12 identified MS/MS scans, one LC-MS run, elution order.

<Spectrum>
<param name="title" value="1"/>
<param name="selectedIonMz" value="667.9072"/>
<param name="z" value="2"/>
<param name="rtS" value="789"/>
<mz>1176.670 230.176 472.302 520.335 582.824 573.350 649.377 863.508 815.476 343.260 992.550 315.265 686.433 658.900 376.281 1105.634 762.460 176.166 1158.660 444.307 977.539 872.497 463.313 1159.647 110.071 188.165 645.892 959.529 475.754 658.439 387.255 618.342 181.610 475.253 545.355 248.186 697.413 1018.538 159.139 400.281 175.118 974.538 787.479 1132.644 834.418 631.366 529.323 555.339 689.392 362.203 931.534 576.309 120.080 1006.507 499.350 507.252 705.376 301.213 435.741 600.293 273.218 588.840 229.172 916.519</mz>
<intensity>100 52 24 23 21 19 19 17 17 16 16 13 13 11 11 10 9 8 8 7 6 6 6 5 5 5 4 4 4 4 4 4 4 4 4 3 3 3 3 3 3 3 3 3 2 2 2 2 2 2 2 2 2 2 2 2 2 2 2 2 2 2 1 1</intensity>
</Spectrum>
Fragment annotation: 376.28 [y1 +K[TMT6plex]] | 463.31 [y2 +S] | 520.34 [y3 +G] | 649.38 [y4 +E] | 762.46 [y5 +I] | 863.51 [y6 +T] | 992.55 [y7 +E] | 343.26 [b1 +[TMT6plex]-L] | 472.30 [b2 +E] | 573.35 [b3 +T] | 686.43 [b4 +I] | 815.48 [b5 +E] | 872.50 [b6 +G] | 959.53 [b7 +S] | 631.37 [y4-H2O] | 974.54 [y7-H2O] | 555.34 [b3-H2O] | 315.27 [a1] | 444.31 [a2] | 545.36 [a3] | 658.44 [a4] | 787.48 [a5] | 931.53 [a7] | 658.90 [prec-H2O(2+)]
Top candidate: [TMT6plex]-LETIEGSK[TMT6plex]
How sure: 0.99
Calculated mass: 1333.7859 Da | Organism: Escherichia coli

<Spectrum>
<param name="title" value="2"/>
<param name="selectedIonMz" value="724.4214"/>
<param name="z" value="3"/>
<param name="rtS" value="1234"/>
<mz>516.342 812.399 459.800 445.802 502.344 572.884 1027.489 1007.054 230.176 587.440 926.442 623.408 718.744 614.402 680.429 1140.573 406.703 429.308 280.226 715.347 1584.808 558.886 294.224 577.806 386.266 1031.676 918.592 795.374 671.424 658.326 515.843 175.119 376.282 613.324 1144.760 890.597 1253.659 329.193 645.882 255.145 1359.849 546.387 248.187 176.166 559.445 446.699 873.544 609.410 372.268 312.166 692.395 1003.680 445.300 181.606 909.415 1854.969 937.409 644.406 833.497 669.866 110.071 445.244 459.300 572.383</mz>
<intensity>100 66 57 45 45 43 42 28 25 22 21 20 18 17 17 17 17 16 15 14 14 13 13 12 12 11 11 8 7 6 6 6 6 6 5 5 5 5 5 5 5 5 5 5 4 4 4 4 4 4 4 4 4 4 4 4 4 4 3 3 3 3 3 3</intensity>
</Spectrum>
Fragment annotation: 175.12 [y1 +R] | 329.19 [y3 +GP] | 658.33 [y6 +SNQ] | 715.35 [y7 +G] | 812.40 [y8 +P] | 406.70 [y8(2+)] | 926.44 [y9 +N] | 1027.49 [y10 +T] | 1140.57 [y11 +I] | 1253.66 [y12 +L] | 1584.81 [y15 +PSF] | 587.44 [b1 +[TMT6plex]-K[TMT6plex]] | 294.22 [b1(2+)] | 386.27 [b3(2+) +PS] | 918.59 [b4 +F] | 459.80 [b4(2+)] | 1031.68 [b5 +L] | 516.34 [b5(2+)] | 1144.76 [b6 +I] | 572.88 [b6(2+)] | 623.41 [b7(2+) +T] | 1359.85 [b8 +N] | 680.43 [b8(2+)] | 255.15 [y2-NH3] | 312.17 [y3-NH3] | 795.37 [y8-NH3] | 909.42 [y9-NH3] | 614.40 [b7-H2O(2+)] | 671.42 [b8-H2O(2+)] | 559.45 [a1] | 890.60 [a4] | 1003.68 [a5] | 718.74 [prec-NH3(3+)] | 445.24 [int PSFL]
Top candidate: [TMT6plex]-K[TMT6plex]PSFLITNPGSNQGPR
How sure: 0.99
Calculated mass: 2170.2264 Da | Organism: Escherichia coli

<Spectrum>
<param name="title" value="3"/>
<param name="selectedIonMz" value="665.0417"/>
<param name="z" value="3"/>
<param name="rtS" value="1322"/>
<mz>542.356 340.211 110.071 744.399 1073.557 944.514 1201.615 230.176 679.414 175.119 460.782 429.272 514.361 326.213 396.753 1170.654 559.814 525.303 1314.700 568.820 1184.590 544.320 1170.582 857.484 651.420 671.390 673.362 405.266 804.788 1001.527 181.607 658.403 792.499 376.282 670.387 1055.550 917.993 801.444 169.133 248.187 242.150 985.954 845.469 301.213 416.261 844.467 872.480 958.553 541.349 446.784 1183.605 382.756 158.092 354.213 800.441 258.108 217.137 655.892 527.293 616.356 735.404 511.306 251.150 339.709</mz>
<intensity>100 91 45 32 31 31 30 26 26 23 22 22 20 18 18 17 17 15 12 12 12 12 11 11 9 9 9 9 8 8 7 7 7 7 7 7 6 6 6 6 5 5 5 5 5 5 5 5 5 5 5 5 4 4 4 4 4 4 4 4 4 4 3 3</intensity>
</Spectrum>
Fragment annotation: 175.12 [y1 +R] | 416.26 [y4 +GAL] | 544.32 [y5 +Q] | 673.36 [y6 +E] | 744.40 [y7 +A] | 857.48 [y8 +I] | 944.51 [y9 +S] | 1073.56 [y10 +E] | 1201.62 [y11 +Q] | 1314.70 [y12 +L] | 301.21 [b1 +[TMT6plex]-A] | 429.27 [b3 +AG] | 542.36 [b4 +L] | 679.41 [b5 +H] | 340.21 [b5(2+)] | 792.50 [b6 +L] | 396.75 [b6(2+)] | 460.78 [b7(2+) +Q] | 525.30 [b8(2+) +E] | 568.82 [b9(2+) +S] | 158.09 [y1-NH3] | 527.29 [y5-NH3] | 1055.55 [y10-H2O] | 1183.61 [y11-H2O] | 1184.59 [y11-NH3] | 559.81 [b9-H2O(2+)] | 616.36 [b10-H2O(2+)] | 844.47 [b15-H2O(2+)] | 651.42 [a5] | 242.15 [int LQ] | 251.15 [int LH] | 258.11 [int QE] | 110.07 [imm(H)]
Top candidate: [TMT6plex]-AAGLHLQESIAEQGALR
How sure: 0.99
Calculated mass: 1992.0955 Da | Organism: Escherichia coli

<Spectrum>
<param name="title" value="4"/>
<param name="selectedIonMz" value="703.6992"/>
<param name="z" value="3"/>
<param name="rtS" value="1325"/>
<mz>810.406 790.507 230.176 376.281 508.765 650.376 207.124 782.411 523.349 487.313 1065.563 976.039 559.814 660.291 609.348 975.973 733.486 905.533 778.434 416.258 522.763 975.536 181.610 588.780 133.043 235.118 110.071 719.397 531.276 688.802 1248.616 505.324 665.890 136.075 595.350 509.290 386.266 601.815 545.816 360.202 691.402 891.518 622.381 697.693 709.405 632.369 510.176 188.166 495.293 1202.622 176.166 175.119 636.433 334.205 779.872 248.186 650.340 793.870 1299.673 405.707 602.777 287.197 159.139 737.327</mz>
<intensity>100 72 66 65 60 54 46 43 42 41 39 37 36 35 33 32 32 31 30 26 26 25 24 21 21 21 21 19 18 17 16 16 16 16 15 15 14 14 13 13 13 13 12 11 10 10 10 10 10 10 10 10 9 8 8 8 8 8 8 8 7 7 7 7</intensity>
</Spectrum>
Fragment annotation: 376.28 [y1 +K[TMT6plex]] | 523.35 [y2 +F] | 636.43 [y3 +L] | 733.49 [y4 +P] | 790.51 [y5 +G] | 905.53 [y6 +D] | 1065.56 [y7 +C[Carbamidomethyl]] | 1202.62 [y8 +H] | 601.82 [y8(2+)] | 1299.67 [y9 +P] | 650.34 [y9(2+)] | 386.27 [b2 +[TMT6plex]-GV] | 487.31 [b3 +T] | 650.38 [b4 +Y] | 810.41 [b5 +C[Carbamidomethyl]] | 522.76 [b7(2+) +PH] | 602.78 [b8(2+) +C[Carbamidomethyl]] | 660.29 [b9(2+) +D] | 688.80 [b10(2+) +G] | 737.33 [b11(2+) +P] | 793.87 [b12(2+) +L] | 632.37 [b4-H2O] | 622.38 [a4] | 782.41 [a5] | 697.69 [prec-H2O(3+)] | 207.12 [int PH-CO] | 235.12 [int PH] | 510.18 [int PHC[Carbamidomethyl]D] | 110.07 [imm(H)] | 133.04 [imm(C(cam))] | 136.08 [imm(Y)]
Top candidate: [TMT6plex]-GVTYC[Carbamidomethyl]PHC[Carbamidomethyl]DGPLFK[TMT6plex]
How sure: 0.99
Calculated mass: 2108.0589 Da | Organism: Escherichia coli

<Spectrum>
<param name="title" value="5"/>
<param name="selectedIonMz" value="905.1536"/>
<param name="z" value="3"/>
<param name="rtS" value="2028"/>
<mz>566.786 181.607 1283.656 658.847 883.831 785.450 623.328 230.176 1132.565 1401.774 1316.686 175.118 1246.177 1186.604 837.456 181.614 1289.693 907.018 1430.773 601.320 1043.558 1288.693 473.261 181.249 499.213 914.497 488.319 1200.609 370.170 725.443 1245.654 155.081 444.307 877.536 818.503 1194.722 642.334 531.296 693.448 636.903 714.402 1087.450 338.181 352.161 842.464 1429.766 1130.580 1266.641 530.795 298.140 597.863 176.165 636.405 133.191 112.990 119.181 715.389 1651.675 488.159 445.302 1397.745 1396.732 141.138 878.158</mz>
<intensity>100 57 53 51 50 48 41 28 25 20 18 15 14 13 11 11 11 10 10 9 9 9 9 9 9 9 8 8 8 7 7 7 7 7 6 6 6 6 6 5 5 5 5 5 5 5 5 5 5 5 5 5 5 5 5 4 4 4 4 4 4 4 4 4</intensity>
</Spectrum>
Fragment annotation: 175.12 [y1 +R] | 473.26 [b3 +[TMT6plex]-AGD] | 601.32 [b4 +Q] | 714.40 [b5 +I] | 842.46 [b6 +Q] | 1200.61 [b10] | 907.02 [b14(2+)] | 837.46 [y8-CH4SO] | 1194.72 [y9-CH4SO] | 883.83 [prec-CH4SO(3+)]
Top candidate: [TMT6plex]-AGDQIQSGVDAAIK[TMT6plex]PGNTLPM[Oxidation]R
How sure: 0.90
Calculated mass: 2712.4634 Da | Organism: Escherichia coli

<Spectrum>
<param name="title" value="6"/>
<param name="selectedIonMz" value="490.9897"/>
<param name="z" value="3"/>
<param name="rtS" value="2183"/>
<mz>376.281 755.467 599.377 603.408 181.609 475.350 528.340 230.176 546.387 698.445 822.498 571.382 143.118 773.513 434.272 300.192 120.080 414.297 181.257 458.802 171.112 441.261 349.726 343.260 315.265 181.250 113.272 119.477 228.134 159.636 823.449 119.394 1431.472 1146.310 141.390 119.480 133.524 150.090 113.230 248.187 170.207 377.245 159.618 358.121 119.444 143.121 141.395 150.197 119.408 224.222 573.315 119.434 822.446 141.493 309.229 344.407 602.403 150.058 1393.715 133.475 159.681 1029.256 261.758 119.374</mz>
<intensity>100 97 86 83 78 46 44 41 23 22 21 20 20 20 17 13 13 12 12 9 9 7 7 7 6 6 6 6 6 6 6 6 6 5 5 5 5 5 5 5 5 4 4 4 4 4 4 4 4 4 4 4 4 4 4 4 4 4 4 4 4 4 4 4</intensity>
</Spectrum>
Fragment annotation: 376.28 [y1 +K[TMT6plex]] | 475.35 [y2 +V] | 546.39 [y3 +A] | 603.41 [y4 +G] | 773.51 [y6 +GI] | 343.26 [b1 +[TMT6plex]-L] | 414.30 [b2 +A] | 528.34 [b3 +N] | 599.38 [b4 +A] | 698.45 [b5 +V] | 755.47 [b6 +G] | 315.27 [a1] | 571.38 [a4]
Top candidate: [TMT6plex]-LANAVGIGAVK[TMT6plex]
How sure: 0.99
Calculated mass: 1469.9335 Da | Organism: Escherichia coli

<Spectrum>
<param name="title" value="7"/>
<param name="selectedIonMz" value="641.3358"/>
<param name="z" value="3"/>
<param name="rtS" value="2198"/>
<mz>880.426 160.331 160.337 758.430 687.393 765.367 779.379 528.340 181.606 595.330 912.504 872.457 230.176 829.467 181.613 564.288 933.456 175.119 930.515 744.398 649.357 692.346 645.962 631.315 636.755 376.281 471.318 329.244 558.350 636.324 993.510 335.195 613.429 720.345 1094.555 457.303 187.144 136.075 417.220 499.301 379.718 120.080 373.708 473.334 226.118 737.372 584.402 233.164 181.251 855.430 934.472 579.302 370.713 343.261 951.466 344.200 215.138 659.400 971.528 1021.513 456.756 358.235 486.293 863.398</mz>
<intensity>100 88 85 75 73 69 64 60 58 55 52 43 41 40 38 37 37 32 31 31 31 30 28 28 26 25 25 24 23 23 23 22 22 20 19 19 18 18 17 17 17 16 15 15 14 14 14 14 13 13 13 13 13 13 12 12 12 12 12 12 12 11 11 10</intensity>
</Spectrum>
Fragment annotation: 175.12 [y1 +R] | 631.32 [y5] | 744.40 [y6 +I] | 872.46 [y7 +Q] | 971.53 [y8 +V] | 579.30 [b3 +[TMT6plex]-FSD] | 636.32 [b4 +G] | 765.37 [b5 +E] | 951.47 [b7 +VS] | 855.43 [y7-NH3] | 933.46 [b7-H2O] | 737.37 [a5] | 120.08 [imm(F)]
Top candidate: [TMT6plex]-FSDGEVSVQINENVR
How sure: 0.99
Calculated mass: 1920.9744 Da | Organism: Escherichia coli

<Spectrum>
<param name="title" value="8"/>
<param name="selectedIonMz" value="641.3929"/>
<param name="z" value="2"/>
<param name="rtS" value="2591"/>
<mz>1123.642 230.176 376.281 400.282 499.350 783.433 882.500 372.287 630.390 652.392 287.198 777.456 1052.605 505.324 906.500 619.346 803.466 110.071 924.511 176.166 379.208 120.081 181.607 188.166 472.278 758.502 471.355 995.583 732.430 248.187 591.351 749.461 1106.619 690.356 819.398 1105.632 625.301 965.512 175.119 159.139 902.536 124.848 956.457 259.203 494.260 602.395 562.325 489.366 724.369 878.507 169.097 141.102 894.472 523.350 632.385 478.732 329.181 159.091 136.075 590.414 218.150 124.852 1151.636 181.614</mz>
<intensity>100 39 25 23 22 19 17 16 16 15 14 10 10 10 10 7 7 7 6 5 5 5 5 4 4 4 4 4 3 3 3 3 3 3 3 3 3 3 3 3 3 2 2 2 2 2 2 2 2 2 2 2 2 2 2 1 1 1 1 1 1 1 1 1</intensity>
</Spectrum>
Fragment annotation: 376.28 [y1 +K[TMT6plex]] | 505.32 [y2 +E] | 652.39 [y3 +F] | 783.43 [y4 +M] | 882.50 [y5 +V] | 995.58 [y6 +I] | 287.20 [b1 +[TMT6plex]-G] | 400.28 [b2 +I] | 499.35 [b3 +V] | 630.39 [b4 +M] | 777.46 [b5 +F] | 906.50 [b6 +E] | 259.20 [a1] | 372.29 [a2] | 471.36 [a3] | 602.40 [a4] | 749.46 [a5] | 878.51 [a6] | 632.39 [prec-H2O(2+)] | 120.08 [imm(F)]
Top candidate: [TMT6plex]-GIVMFEK[TMT6plex]
How sure: 0.99
Calculated mass: 1280.7568 Da | Organism: Escherichia coli

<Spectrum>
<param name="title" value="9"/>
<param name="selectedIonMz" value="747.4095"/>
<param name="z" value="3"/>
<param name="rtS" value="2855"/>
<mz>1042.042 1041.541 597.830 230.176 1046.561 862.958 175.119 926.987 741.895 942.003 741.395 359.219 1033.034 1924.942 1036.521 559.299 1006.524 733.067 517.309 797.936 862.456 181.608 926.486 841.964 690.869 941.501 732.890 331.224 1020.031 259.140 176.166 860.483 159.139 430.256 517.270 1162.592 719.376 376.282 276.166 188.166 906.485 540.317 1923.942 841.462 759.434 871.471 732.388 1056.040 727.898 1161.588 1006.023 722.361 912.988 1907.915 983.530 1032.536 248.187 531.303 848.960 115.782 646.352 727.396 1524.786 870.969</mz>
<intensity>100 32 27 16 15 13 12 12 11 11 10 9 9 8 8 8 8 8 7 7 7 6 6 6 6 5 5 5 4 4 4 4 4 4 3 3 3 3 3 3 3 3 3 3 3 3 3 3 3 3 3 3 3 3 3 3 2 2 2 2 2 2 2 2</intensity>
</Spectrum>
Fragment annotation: 175.12 [y1 +R] | 276.17 [y2 +T] | 517.31 [y4 +QI] | 646.35 [y5 +E] | 759.43 [y6 +I] | 860.48 [y7 +T] | 1046.56 [y8 +W] | 1161.59 [y9 +D] | 841.46 [y11(2+) +YK[TMT6plex]] | 941.50 [y13(2+) +AE] | 359.22 [b1 +[TMT6plex]-E] | 430.26 [b2 +A] | 559.30 [b3 +E] | 722.36 [b4 +Y] | 540.32 [b5(2+) +K[TMT6plex]] | 597.83 [b6(2+) +D] | 690.87 [b7(2+) +W] | 741.40 [b8(2+) +T] | 797.94 [b9(2+) +I] | 862.46 [b10(2+) +E] | 926.49 [b11(2+) +Q] | 259.14 [y2-NH3] | 732.39 [b8-H2O(2+)] | 732.89 [b8-NH3(2+)] | 331.22 [a1] | 531.30 [a3] | 741.90 [b8(2+) isotope] | 841.96 [y11(2+) isotope] | 862.96 [b10(2+) isotope] | 926.99 [b11(2+) isotope] | 942.00 [y13(2+) isotope] | 1162.59 [y9 isotope]
Top candidate: [TMT6plex]-EAEYK[TMT6plex]DWTIEQITR
How sure: 0.99
Calculated mass: 2239.1890 Da | Organism: Escherichia coli

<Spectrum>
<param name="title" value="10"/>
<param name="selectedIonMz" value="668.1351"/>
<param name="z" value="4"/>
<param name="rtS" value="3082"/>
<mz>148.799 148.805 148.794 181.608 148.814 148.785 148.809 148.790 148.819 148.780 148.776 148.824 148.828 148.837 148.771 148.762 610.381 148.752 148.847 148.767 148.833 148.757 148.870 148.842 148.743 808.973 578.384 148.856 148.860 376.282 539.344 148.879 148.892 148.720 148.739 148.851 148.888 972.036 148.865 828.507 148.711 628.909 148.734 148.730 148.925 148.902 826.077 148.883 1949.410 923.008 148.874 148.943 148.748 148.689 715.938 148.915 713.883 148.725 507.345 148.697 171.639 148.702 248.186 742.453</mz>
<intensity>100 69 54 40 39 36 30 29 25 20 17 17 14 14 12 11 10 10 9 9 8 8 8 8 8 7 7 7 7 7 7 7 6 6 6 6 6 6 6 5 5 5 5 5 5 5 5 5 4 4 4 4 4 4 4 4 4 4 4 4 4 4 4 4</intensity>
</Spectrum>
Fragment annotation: 376.28 [y1 +K[TMT6plex]] | 539.34 [y2 +Y] | 610.38 [y3 +A] | 507.35 [b5(2+)] | 578.38 [b7(2+) +AA] | 628.91 [b8(2+) +T] | 715.94 [b10(2+) +SS] | 808.97 [b12(2+) +AD] | 742.45 [b11-H2O(2+)] | 972.04 [b16-H2O(2+)]
Top candidate: [TMT6plex]-LK[TMT6plex]ELAAATSSADEGASVAYK[TMT6plex]
How sure: 0.90
Calculated mass: 2668.4892 Da | Organism: Escherichia coli

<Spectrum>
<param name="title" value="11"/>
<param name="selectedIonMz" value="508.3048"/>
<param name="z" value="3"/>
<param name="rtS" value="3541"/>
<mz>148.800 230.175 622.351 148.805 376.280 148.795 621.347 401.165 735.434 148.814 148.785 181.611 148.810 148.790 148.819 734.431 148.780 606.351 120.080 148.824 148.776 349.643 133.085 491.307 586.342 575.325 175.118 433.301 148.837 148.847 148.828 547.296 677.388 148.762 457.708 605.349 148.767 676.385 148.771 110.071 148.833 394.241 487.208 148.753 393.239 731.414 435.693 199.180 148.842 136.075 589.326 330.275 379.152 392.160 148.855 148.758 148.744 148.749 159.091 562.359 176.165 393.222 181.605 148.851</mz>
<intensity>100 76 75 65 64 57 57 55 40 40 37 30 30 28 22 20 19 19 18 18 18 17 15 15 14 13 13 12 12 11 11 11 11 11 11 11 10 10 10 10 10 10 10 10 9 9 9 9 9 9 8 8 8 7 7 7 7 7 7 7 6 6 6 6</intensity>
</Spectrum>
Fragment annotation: 376.28 [y1 +K[TMT6plex]] | 491.31 [y2 +D] | 605.35 [y3 +N] | 676.39 [y4 +A] | 393.24 [b1 +[TMT6plex]-Y] | 621.35 [b3 +LD] | 734.43 [b4 +L] | 136.08 [imm(Y)]
Top candidate: [TMT6plex]-YLDLIANDK[TMT6plex]
How sure: 0.90
Calculated mass: 1521.8808 Da | Organism: Escherichia coli

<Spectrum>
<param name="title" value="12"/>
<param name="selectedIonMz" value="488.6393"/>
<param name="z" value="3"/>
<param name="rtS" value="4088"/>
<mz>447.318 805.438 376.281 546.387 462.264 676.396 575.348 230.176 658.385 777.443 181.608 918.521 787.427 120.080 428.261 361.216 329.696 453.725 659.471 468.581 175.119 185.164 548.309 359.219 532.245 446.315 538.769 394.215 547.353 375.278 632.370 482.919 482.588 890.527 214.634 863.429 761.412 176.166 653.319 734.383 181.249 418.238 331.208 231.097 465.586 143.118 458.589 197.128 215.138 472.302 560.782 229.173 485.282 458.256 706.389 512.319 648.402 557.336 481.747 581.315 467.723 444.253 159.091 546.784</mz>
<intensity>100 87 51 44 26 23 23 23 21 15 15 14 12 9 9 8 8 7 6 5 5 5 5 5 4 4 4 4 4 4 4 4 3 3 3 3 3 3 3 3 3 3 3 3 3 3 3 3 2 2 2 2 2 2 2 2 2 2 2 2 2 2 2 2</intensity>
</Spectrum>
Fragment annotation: 376.28 [y1 +K[TMT6plex]] | 447.32 [y2 +A] | 546.39 [y3 +V] | 659.47 [y4 +I] | 361.22 [b1 +[TMT6plex]-M] | 462.26 [b2 +T] | 575.35 [b3 +L] | 676.40 [b4 +T] | 805.44 [b5 +E] | 918.52 [b6 +I] | 444.25 [b2-H2O] | 557.34 [b3-H2O] | 658.39 [b4-H2O] | 787.43 [b5-H2O] | 547.35 [a3] | 648.40 [a4] | 777.44 [a5] | 890.53 [a6]
Top candidate: [TMT6plex]-MTLTEIVAK[TMT6plex]
How sure: 0.99
Calculated mass: 1462.8835 Da | Organism: Escherichia coli

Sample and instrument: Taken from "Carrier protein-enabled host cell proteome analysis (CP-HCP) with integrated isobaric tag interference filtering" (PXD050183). Sample species: Escherichia coli. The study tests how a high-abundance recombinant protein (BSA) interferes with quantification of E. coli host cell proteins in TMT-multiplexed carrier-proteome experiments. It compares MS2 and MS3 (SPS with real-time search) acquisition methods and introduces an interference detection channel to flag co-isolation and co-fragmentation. Experimental condition: strain: DH5-alpha; material: cell lysate digest; medium: LB broth. The peptides come from proteins digested with trypsin. MS2 spectra: HCD, acquired on Orbitrap Fusion.